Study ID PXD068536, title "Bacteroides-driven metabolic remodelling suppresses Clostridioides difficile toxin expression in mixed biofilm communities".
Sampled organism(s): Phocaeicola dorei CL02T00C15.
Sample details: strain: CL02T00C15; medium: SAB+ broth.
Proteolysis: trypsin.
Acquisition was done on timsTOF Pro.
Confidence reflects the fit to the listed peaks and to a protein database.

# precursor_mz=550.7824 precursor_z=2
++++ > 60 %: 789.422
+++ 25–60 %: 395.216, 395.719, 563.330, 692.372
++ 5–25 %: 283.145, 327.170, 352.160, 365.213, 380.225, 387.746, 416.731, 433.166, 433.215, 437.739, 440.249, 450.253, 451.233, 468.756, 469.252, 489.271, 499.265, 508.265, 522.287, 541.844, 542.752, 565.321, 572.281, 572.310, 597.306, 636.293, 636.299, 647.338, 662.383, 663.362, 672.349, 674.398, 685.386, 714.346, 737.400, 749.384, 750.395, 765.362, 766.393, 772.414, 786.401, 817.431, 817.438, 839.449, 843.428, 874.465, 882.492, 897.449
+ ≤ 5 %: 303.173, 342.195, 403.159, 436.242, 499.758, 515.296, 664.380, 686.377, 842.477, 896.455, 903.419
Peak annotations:
489.271 → y(5)+
636.299 → y(6)+
749.384 → y(7)+
896.455 → y(8)+
352.160 → b(3)+
685.386 → y(7)-CH4SO+
Call: GFFLM[Oxidation]VEGGK, probability 90%
Formula: C51H77N11O14S; Explained intensity: 6%; Backbone bonds with an ion: 4 of 9; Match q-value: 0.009; Observed mass: 1099.550 Da; Residues whose order the peaks leave open: G1-F2, V6-K10